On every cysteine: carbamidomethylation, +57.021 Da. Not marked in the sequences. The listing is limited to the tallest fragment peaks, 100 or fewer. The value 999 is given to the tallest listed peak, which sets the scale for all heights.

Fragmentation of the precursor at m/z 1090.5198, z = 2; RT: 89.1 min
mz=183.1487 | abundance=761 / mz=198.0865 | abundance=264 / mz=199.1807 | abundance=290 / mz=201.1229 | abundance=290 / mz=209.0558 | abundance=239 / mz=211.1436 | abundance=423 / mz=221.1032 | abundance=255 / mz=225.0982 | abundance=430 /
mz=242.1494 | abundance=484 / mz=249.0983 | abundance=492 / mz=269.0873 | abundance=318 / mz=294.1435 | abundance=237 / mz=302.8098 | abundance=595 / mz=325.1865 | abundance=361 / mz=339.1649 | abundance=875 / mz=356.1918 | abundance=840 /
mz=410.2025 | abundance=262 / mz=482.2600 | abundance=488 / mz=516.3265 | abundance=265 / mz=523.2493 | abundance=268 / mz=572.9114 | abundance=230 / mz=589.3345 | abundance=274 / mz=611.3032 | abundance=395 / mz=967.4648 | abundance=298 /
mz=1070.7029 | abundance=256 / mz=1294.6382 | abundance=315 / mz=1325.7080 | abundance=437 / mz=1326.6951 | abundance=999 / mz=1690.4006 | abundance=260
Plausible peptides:
* QNLQEASDVLDDQIESFTK 90%
Calculated monoisotopic mass: 2179.0281 Da; Precursor error: -1.4 ppm; Bond coverage: 5 of 18; From protein: DNA polymerase alpha subunit B (POL12, P38121); Protein positions: 252-270; Taxon: Saccharomyces cerevisiae; Precursor neutral mass: 2179.025 Da
Annotated peaks: b_2-18 (225.0982); b_3-17 (339.1649); b_3 (356.1918); y_4 (482.2600); y_5 (611.3032); y_8 (967.4648); y_11 (1294.6382)

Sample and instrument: Species sampled: Saccharomyces cerevisiae. Experimental condition: medium: YPD. The sample was digested using trypsin. Run on Q Exactive HF.